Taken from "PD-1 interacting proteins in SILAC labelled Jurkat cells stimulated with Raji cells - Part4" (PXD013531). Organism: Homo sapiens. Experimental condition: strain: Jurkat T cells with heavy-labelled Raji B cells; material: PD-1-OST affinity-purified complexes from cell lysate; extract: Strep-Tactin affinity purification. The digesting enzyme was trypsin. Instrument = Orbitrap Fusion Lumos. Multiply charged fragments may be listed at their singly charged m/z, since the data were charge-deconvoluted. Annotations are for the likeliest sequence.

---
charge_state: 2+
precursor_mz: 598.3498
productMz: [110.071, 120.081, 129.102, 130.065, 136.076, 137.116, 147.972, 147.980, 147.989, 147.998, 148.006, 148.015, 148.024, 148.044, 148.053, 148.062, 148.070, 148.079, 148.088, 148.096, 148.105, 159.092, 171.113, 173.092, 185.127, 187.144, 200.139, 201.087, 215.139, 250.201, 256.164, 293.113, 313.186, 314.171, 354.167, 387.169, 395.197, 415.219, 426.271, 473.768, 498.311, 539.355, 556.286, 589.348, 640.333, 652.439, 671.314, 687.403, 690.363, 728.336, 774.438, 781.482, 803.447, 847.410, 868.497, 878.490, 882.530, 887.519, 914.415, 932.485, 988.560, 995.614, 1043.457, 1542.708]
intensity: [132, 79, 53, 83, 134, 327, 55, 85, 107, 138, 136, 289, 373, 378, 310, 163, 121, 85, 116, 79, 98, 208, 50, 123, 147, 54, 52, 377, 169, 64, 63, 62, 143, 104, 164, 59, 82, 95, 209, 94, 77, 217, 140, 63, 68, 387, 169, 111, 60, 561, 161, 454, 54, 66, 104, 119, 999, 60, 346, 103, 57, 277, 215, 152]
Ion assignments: 185.127: y1 | 313.186: y2 | 426.271: y3 | 539.355: y4 | 652.439: y5 | 781.482: y6 | 882.530: y7 | 995.614: y8 | 498.311: y8(2+) | 201.087: b2 | 314.171: b3 | 415.219: b4 | 173.092: a2 | 589.348: parent-H2O(2+)
Peptide candidates:
1. AEITELILQR[Label:13C(6)15N(4)] (confident, 99%)
PTMs: a heavy SILAC label on R10; Chemical formula: C46[13C]6H92N10[15N]4O17; Mass error: +0.2 ppm; Explained intensity: 34%; Protein: Transmembrane protein with metallophosphoesterase domain (TMPPE, Q6ZT21); Location: 442-451; Organism: Homo sapiens; Observed mass: 1194.685 Da; Stretches of unproven order: A1-E2